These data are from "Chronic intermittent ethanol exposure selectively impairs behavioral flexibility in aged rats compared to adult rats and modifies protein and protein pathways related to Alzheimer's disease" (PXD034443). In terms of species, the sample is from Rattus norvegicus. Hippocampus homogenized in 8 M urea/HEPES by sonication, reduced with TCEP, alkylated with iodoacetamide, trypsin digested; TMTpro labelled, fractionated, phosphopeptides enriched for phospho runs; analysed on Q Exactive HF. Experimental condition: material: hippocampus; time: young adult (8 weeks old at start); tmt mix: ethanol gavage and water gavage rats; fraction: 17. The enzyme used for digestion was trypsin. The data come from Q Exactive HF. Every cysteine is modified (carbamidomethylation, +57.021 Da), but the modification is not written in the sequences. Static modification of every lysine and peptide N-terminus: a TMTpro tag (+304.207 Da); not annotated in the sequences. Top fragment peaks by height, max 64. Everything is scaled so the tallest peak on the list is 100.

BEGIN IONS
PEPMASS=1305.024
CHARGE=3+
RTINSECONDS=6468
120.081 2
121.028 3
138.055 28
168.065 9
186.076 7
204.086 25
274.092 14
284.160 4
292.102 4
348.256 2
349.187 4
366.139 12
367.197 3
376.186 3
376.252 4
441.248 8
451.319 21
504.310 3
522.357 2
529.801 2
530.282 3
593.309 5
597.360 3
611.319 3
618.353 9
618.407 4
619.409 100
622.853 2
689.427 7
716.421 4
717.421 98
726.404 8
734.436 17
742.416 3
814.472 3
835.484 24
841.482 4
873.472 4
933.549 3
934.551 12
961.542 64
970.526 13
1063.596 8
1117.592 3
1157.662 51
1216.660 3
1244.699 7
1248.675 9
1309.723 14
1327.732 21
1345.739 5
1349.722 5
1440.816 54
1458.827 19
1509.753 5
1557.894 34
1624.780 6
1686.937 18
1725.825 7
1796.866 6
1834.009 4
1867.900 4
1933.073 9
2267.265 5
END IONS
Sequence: AQNVPFPVSTLVEFVIAATDCTGQEVTDPAK
Confidence: 99%
Modifications: only the fixed ones
Formula: C162[13C]14H280N38[15N]4O55S
Calculated monoisotopic mass: 3912.0476 Da
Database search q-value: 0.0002
Source protein: Alpha-2-HS-glycoprotein (Ahsg, P24090)
Observed mass: 3912.050 Da
Order not shown by the fragments: P7-V8, G23-Q24
Peaks accounted for: 451.319 is y1+; 522.357 is y2+; 619.409 is y3+; 734.436 is y4+; 835.484 is y5+; 934.551 is y6+; 1063.596 is y7+; 1248.675 is y9+; 1349.722 is y10+; 1509.753 is y11+; 1624.780 is y12+; 1725.825 is y13+; 1796.866 is y14+; 1867.900 is y15+; 376.252 is b1+; 504.310 is b2+; 618.353 is b3+; 717.421 is b4+; 814.472 is b5+; 961.542 is b6+; 1157.662 is b8+; 1244.699 is b9+; 1345.739 is b10+; 1458.827 is b11+; 1557.894 is b12+; 1686.937 is b13+; 1834.009 is b14+; 1933.073 is b15+; 716.421 is y4-H2O+; 1327.732 is b10-H2O+; 1440.816 is b11-H2O+; 348.256 is a1+; 689.427 is a4+; 933.549 is a6+; 284.160 is int(PVS); 376.186 is int(VEF); 441.248 is int(VPFP); 597.360 is int(PVSTLV); 120.081 is F immonium